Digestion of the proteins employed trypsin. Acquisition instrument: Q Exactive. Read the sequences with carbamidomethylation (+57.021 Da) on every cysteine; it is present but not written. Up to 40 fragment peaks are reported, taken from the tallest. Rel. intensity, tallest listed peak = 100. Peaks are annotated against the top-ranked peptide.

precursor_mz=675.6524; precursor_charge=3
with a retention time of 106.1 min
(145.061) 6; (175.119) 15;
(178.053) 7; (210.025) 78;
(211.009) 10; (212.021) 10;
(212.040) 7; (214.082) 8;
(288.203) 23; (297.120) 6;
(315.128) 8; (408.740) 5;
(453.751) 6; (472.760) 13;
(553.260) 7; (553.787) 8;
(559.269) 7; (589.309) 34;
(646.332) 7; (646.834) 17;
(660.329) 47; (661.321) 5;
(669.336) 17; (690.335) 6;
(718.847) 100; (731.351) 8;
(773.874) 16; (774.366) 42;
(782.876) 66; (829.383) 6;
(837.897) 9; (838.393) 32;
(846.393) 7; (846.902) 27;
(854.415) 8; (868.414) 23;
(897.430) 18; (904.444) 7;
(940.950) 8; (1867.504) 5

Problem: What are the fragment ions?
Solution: 175.12: y1 | 453.75: y6(2+) | 553.79: y8(2+) | 589.31: y9(2+) | 690.34: y11(2+) | 718.85: y12(2+) | 782.88: y13(2+) | 846.90: y14(2+) | 897.43: y15(2+) | 940.95: y16(2+) | 145.06: b2 | 773.87: y13-18(2+) | 774.37: y13-17(2+) | 837.90: y14-18(2+) | 838.39: y14-17(2+) | 214.08: b3-18 | 315.13: b4-18

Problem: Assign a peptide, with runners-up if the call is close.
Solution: GSSTQQGSDAAEFERIWR
Assignment confidence: 99%